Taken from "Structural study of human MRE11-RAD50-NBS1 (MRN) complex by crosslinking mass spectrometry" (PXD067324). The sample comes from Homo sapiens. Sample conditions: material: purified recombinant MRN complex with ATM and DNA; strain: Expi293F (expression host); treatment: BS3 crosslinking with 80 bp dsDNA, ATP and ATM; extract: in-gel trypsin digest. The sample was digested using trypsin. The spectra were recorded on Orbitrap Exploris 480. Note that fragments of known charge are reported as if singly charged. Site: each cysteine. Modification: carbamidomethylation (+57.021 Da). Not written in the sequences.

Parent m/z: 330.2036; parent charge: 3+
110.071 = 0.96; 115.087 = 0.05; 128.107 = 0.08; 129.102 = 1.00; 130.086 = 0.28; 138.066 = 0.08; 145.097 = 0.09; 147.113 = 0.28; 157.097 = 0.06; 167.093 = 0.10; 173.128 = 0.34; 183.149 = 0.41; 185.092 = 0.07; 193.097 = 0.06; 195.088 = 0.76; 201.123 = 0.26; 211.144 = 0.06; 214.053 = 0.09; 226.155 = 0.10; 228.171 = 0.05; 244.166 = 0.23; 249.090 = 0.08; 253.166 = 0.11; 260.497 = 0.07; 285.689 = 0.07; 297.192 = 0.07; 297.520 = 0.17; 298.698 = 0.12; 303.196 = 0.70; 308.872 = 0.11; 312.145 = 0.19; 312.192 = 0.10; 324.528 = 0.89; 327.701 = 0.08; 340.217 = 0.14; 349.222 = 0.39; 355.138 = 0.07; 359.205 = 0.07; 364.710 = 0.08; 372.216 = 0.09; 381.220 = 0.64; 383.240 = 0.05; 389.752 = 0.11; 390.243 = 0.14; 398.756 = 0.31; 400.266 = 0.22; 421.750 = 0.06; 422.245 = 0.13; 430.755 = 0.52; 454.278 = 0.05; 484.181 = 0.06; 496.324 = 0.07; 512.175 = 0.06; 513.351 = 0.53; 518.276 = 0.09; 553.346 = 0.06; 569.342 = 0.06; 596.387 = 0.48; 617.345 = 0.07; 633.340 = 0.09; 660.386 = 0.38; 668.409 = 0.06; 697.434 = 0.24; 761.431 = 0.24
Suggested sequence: KVTM[Oxidation]LRPK [near certain]
Molecular formula: C43H81N13O11S; Calculated monoisotopic mass: 987.5899 Da; Precursor error: -1.0 ppm; Explained intensity: 56%; Bonds covered: 7 of 7; Protein: Double-strand break repair protein MRE11 (MRE11, P49959); Protein positions: 197-204; Stretches of unproven order: none
Peak annotations:
129.102,y1-18
130.086,y1-17
147.113,y1
211.144,b2-17
226.155,y2-18
228.171,b2
244.166,y2
308.872,precursor-64^3+
312.192,b3-17
324.528,precursor-17^3+
349.222,y6-64^2+
364.710,b6-17^2+
372.216,y6-18^2+
381.220,y6^2+
383.240,y3-17
398.756,y7-64^2+
400.266,y3
421.750,b7^2+
422.245,y7-17^2+
430.755,y7^2+
496.324,y4-17
513.351,y4
518.276,TM[Oxidation]LR internal
596.387,y5-64
660.386,y5
697.434,y6-64
761.431,y6